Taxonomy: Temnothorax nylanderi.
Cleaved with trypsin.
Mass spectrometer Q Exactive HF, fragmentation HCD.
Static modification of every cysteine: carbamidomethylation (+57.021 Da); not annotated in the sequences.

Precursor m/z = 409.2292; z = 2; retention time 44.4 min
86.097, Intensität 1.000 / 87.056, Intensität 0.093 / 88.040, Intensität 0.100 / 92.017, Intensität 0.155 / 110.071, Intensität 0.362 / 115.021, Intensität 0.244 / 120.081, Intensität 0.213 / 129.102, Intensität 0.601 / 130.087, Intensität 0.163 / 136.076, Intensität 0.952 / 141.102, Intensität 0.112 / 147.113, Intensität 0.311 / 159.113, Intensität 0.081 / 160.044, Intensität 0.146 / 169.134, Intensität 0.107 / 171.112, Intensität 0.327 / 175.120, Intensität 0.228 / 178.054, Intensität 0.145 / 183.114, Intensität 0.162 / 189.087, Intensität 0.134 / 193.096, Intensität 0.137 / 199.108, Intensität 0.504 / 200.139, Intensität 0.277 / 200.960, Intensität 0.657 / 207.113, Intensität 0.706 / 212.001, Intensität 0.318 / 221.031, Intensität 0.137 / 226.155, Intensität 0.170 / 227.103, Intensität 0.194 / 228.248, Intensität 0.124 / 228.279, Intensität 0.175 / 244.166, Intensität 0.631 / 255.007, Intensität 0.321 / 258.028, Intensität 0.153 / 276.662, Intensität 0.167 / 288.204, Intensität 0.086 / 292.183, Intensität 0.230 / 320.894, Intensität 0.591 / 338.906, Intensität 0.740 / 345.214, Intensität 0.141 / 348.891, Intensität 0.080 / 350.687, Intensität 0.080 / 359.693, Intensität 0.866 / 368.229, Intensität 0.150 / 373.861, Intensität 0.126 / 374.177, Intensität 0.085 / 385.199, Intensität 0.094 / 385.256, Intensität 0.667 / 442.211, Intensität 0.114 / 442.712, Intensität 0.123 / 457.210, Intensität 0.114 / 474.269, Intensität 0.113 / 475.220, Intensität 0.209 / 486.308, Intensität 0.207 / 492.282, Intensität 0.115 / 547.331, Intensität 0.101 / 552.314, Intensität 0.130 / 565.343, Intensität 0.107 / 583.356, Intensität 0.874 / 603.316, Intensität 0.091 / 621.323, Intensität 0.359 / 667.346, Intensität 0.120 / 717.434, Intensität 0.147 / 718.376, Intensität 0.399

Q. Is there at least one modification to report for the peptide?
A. The answer is no.

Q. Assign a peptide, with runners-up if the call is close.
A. VPEFTPK
Est. probability: 90%

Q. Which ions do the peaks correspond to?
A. 359.693 (y6++), 244.166 (y2), 129.102 (y1-H2O), 718.376 (y6), 621.323 (y5), 147.113 (y1), 120.081 (imm F), 475.220 (internal PEFT), 226.155 (y2-H2O), 130.087 (y1-NH3), 345.214 (y3), 492.282 (y4), 474.269 (y4-H2O), 169.134 (a2), 603.316 (y5-H2O), 350.687 (y6-H2O++)

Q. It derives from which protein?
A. E1 ubiquitin-activating enzyme (LOC112451892, A0A6J1PDP3, Temnothorax curvispinosus), residues 813 to 819.